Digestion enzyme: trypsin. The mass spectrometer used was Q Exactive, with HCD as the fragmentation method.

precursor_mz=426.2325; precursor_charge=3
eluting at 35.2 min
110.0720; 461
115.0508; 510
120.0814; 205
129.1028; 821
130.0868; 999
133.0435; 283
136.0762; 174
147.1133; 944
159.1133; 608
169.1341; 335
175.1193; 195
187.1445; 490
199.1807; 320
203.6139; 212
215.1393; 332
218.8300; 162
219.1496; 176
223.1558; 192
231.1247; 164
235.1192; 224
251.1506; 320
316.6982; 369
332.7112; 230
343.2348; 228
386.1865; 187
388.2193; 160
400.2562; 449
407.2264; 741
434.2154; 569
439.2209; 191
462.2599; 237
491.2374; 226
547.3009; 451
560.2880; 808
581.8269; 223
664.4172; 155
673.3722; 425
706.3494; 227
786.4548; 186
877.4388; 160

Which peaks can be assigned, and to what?
110.07 = imm(H), 129.10 = y1-H2O+, 130.09 = y1-NH3+, 133.04 = imm(C(cam)), 147.11 = y1+, 343.23 = y3+, 400.26 = y4+, 439.22 = b6++, 462.26 = y8++, 491.24 = b3+, 560.29 = y5+, 673.37 = y6+, 786.45 = y7+, 877.44 = b6+

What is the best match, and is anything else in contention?
  [Gln->pyro-Glu]-QK[GG]HLIC[Carbamidomethyl]GPVK (99%)